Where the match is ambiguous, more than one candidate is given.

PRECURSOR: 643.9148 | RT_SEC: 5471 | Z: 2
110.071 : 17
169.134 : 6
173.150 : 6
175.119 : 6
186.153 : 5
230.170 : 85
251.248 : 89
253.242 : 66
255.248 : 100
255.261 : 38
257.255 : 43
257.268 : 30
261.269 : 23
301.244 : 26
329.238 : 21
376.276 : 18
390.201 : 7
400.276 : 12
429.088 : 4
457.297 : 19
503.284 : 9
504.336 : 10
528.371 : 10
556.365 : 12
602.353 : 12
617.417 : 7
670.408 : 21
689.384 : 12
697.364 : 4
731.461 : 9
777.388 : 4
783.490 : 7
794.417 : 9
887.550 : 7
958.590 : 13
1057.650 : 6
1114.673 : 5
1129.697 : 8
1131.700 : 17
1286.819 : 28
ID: [TMT6plex]-VAGVNLQK[TMT6plex]
Conf.: 99%
Lower-ranked matches: none in contention
PTMs: a TMT 6/10/11-plex tag on the N-terminus and a TMT 6/10/11-plex tag on K8; Formula: C52[13C]8H105N13[15N]2O15; Monoisotopic mass: 1285.8124 Da; Share of listed intensity explained: 37%; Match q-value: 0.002; Protein: L-lactate dehydrogenase (A0A3Q2GQM8); Location: 207-214; Neutral mass: 1285.815 Da; Termini: one end was not made by the enzyme; Residues the ladder does not order: none
Annotation:
230.17,cleaved tag
301.24,a1
329.24,b1
376.28,y1
400.28,b2
457.30,b3
504.34,y2
528.37,a4
556.37,b4
617.42,y3
670.41,b5
731.46,y4
783.49,b6
887.55,y6
958.59,y7
1286.82,p

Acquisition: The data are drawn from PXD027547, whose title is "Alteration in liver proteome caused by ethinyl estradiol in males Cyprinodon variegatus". The sample material stems from Cyprinodon variegatus. Sample conditions: run type: fraction series; material: liver; sex: male; TMT mix: 5 ethinyl estradiol 100 ng/L pools and 5 solvent control (DMSO) pools; time: 7 days exposure. The digesting enzyme was trypsin. The mass spectrometer was LTQ Orbitrap Elite.